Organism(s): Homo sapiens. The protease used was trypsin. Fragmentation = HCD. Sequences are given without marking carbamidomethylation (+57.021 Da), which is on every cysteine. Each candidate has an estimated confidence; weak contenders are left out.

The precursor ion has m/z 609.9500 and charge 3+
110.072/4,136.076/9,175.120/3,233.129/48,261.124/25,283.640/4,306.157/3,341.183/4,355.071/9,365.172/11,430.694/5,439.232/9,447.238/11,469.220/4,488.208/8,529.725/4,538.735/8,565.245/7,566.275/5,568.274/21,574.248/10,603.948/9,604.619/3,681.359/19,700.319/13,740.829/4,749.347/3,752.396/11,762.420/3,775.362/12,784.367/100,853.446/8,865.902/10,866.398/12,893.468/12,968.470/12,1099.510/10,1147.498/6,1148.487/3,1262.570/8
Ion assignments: 175.120 y1+ | 439.232 y3+ | 568.274 y4+ | 681.359 y5+ | 341.183 y5++ | 752.396 y6+ | 853.446 y7+ | 968.470 y8+ | 1099.510 y9+ | 1262.570 y10+ | 700.319 y11++ | 784.367 y13++ | 865.902 y14++ | 261.124 b2+ | 566.275 b5+ | 283.640 b5++ | 365.172 b6++ | 430.694 b7++ | 488.208 b8++ | 538.735 b9++ | 1147.498 b10+ | 574.248 b10++ | 775.362 y13-H2O++ | 529.725 b9-H2O++ | 565.245 b10-H2O++ | 233.129 a2+ | 603.948 parent-H2O+++ | 306.157 internal-PAH | 469.220 internal-YPAH | 110.072 imm. H | 136.076 imm. Y | 866.398 y14++ iso1
Peptide call: PYPAHYMDTAIQ[Deamidated]TYR (confidence 99%)
Modifications: deamidation on Q12 | Theoretical neutral mass: 1826.8298 Da | Precursor error: -0.9 ppm | Backbone bonds with an ion: 12 of 14 | Species: Homo sapiens | Neutral mass: 1826.828 Da